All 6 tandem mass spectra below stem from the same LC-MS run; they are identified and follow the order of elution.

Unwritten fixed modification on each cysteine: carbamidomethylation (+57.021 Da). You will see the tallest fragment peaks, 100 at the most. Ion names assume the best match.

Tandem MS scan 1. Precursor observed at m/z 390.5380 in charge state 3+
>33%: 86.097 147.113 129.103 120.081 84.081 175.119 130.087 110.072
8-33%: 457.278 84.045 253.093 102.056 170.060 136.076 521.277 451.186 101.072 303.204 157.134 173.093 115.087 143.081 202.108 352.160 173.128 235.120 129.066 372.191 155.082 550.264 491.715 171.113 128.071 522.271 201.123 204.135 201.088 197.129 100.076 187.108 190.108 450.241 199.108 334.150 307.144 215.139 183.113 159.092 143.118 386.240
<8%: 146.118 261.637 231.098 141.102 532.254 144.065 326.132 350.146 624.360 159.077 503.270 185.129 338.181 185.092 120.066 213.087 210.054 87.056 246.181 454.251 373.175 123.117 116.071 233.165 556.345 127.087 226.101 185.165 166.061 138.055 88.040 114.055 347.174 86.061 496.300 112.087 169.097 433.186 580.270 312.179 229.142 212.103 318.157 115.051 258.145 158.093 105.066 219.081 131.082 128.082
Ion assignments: {"y1 +K": 147.113, "y2 +V": 246.181, "y3 +G": 303.204, "y4 +M[Oxidation]": 450.241, "y5 +A": 521.277, "b2 +TP": 199.108, "b4^2 +HD": 226.101, "b5 +V": 550.264, "y1-H2O": 129.103, "y1-NH3": 130.087, "y4-CH4SO": 386.240, "y5-CH4SO": 457.278, "y6-CH4SO": 556.345, "b3-H2O": 318.157, "b4-H2O": 433.186, "b5-H2O": 532.254, "a2": 171.113, "a5": 522.271, "int(PHD)": 350.146, "int(HDV)": 352.160, "imm K-NH3": 84.081, "imm D": 88.040, "imm H": 110.072}
Peptide call: TPHDVVAM[Oxidation]GVK [99%]

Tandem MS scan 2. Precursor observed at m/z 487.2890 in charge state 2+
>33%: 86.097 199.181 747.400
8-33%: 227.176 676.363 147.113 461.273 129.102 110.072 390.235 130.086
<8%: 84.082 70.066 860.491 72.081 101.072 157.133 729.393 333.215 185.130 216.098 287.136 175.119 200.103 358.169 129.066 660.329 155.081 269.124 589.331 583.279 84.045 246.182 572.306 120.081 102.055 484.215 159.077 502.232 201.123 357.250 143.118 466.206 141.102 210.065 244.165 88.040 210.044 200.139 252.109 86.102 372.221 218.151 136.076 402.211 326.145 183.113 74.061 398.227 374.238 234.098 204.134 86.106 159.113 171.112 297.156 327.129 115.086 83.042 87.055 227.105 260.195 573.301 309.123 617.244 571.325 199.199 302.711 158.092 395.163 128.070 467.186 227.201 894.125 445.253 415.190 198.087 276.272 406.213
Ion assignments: {"y1 +K": 147.113, "y2 +V": 246.182, "y3 +S": 333.215, "y4 +G": 390.235, "y5 +A": 461.273, "y6 +Q": 589.331, "y7 +S": 676.363, "y8 +A": 747.400, "y9 +L": 860.491, "b2 +LL": 227.176, "y1-H2O": 129.102, "y1-NH3": 130.086, "y4-H2O": 372.221, "y6-H2O": 571.325, "y6-NH3": 572.306, "y8-H2O": 729.393, "a2": 199.181, "int(AG)": 129.066, "int(LA-CO)": 157.133, "int(AS)": 159.077, "int(LA)": 185.130, "int(SQ-H2O)": 198.087, "int(QA)": 200.103, "int(SQ)": 216.098, "int(ASQ-H2O)": 269.124, "int(ASQ)": 287.136, "imm V": 72.081, "imm Q-NH3": 84.045, "imm K-NH3": 84.082, "imm L/I": 86.097, "imm Q": 101.072}
Peptide call: LLASQAGSVK [99%]

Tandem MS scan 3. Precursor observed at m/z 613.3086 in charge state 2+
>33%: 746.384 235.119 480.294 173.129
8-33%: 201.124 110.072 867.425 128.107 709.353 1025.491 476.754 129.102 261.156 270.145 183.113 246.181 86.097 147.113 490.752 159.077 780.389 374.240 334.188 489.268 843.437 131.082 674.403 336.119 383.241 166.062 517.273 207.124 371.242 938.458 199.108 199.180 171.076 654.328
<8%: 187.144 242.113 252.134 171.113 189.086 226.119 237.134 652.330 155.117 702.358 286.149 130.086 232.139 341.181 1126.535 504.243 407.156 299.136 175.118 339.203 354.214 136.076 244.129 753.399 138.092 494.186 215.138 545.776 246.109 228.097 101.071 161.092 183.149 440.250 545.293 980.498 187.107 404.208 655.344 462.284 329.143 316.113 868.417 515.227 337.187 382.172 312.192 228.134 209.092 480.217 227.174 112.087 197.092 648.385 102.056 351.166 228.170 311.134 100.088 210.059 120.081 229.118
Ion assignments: {"y1 +K": 147.113, "y2 +N": 261.156, "y3 +L": 374.240, "y4 +D": 489.268, "y5 +Y": 652.330, "y6 +G": 709.353, "y7 +A": 780.389, "y8 +S": 867.425, "y9 +A": 938.458, "y10 +S": 1025.491, "y11 +T": 1126.535, "b2 +VT": 201.124, "y1-H2O": 129.102, "y1-NH3": 130.086, "y2-NH3": 244.129, "y10-H2O^2": 504.243, "b2-H2O": 183.113, "b3-H2O": 270.145, "b4-H2O": 341.181, "a2": 173.129, "int(SAS-H2O)": 228.097, "int(SAS)": 246.109, "int(GYD)": 336.119, "int(AGYD)": 407.156, "imm L/I": 86.097, "imm Y": 136.076}
Peptide call: VTSASAGYDLNK [99%]
Apparently also in the isolation window: TIRYPDPHVK (2+), giving b2 215.138, y2 246.181, b3 371.242, y3 383.241, y4 480.294, b6 746.384, b7 843.437, b8 980.498

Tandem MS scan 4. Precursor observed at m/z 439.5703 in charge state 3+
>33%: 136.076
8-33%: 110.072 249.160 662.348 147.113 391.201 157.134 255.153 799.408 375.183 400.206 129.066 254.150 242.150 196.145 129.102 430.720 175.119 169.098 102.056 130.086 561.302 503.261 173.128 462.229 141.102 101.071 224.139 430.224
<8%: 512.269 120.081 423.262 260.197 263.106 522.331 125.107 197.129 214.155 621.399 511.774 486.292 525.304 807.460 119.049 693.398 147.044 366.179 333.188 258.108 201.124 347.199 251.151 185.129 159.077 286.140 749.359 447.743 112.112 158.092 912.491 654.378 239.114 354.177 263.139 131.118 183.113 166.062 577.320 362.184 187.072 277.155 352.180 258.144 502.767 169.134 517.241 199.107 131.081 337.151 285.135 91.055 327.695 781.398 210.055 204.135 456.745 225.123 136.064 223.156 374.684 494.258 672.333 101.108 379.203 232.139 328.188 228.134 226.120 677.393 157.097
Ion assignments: {"y1 +R": 175.119, "y3 +SA": 333.188, "y4 +E": 462.229, "y5 +V": 561.302, "y6 +T": 662.348, "y7 +H": 799.408, "y7^2": 400.206, "y8 +I": 912.491, "y8^2": 456.745, "y10^2 +LQ": 577.320, "b2 +YL": 277.155, "y1-NH3": 158.092, "y7-H2O": 781.398, "y7-H2O^2": 391.201, "y8-H2O^2": 447.743, "y9-H2O^2": 511.774, "y9-NH3^2": 512.269, "a2": 249.160, "imm Q": 101.071, "imm E": 102.056, "imm H": 110.072, "imm Y": 136.076}
Peptide call: YLQIHTVESAR [99%]

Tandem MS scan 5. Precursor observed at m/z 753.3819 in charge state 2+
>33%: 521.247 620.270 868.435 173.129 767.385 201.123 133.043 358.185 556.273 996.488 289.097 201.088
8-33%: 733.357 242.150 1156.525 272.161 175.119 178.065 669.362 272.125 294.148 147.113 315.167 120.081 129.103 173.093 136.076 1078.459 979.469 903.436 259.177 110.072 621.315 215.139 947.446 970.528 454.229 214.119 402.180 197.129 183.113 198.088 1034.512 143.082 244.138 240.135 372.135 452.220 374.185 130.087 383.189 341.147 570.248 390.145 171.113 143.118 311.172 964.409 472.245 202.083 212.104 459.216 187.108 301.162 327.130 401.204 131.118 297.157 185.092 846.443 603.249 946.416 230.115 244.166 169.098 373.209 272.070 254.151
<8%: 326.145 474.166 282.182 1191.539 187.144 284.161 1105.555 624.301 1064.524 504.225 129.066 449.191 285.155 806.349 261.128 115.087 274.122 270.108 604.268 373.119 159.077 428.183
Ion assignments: {"y1 +K": 147.113, "y2 +M[Oxidation]": 294.148, "y5 +PND": 620.270, "y6 +L": 733.357, "y7 +I": 846.443, "y9 +ST": 1034.512, "y10 +A": 1105.555, "b2 +SI": 201.123, "b3 +A": 272.161, "b4 +E": 401.204, "b5 +A": 472.245, "y1-H2O": 129.103, "y1-NH3": 130.087, "y5-CH4SO": 556.273, "y5-NH3": 603.249, "y6-CH4SO": 669.362, "y9-CH4SO": 970.528, "b2-H2O": 183.113, "b3-H2O": 254.151, "b4-H2O": 383.189, "b5-H2O": 454.229, "a2": 173.129, "a3": 244.166, "a4": 373.209, "int(AEA)": 272.125, "int(PND)": 327.130, "int(PNDM[Oxidation])": 474.166}
Peptide call: SIAEASTILPNDM[Oxidation]K [99%]

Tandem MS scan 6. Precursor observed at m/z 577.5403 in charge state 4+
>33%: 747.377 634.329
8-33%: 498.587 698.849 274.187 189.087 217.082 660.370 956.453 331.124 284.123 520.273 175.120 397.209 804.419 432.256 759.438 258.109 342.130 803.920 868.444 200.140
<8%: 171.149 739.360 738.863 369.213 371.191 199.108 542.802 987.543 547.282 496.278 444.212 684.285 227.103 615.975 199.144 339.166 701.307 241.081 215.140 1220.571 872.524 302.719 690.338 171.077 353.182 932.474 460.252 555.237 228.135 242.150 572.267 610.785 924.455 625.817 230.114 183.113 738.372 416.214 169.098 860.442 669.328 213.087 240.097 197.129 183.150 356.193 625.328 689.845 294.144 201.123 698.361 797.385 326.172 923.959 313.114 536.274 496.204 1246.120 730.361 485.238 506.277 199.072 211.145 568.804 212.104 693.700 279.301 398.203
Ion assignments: {"y1 +R": 175.120, "y2 +V": 274.187, "y4 +GE": 460.252, "y6 +TH": 698.361, "y9^2 +ANR": 520.273, "y11^2 +DI": 634.329, "y12^2 +E": 698.849, "y13^2 +P": 747.377, "y13^3": 498.587, "y14^2 +I": 803.920, "y15^2 +E": 868.444, "y16^2 +Q": 932.474, "b2 +SE": 217.082, "b3 +N": 331.124, "b4 +L": 444.212, "b5 +Q": 572.267, "b6 +E": 701.307, "b16^2": 924.455, "y11-H2O^2": 625.328, "y11-NH3^2": 625.817, "y12-H2O^2": 689.845, "y12-NH3^2": 690.338, "y13-H2O^2": 738.372, "y13-NH3^2": 738.863, "y16-NH3^2": 923.959, "b2-H2O": 199.072, "b3-H2O": 313.114, "b5-NH3": 555.237, "b6-NH3": 684.285, "a2": 189.087, "a4": 416.214, "int(IP-CO)": 183.150, "int(PE-CO)": 199.108, "int(NL-CO)": 200.140, "int(IP)": 211.145, "int(PE)": 227.103, "int(NL)": 228.135, "int(QE-CO)": 230.114, "int(QE-H2O)": 240.097, "int(LQ)": 242.150, "int(QE)": 258.109, "int(PED)": 342.130, "int(LQE-H2O)": 353.182, "int(NLQ)": 356.193, "int(LQE)": 371.191, "int(ENLQ)": 485.238, "y13-NH3^2+i": 739.360, "y14^2+i": 804.419}
Peptide call: SENLQEIPEDIANRTHGEVR [99%]

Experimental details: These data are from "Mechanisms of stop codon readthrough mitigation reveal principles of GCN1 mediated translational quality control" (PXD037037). The study's record names Caenorhabditis elegans and Homo sapiens. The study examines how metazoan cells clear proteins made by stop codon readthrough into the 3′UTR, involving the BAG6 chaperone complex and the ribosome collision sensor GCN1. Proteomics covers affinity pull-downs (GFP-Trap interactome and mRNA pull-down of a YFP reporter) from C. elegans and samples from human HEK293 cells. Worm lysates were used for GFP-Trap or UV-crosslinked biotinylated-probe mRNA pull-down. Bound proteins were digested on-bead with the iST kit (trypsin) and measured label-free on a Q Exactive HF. Enzyme used for proteolysis: trypsin. Spectra from Q Exactive HF, fragmentation method HCD.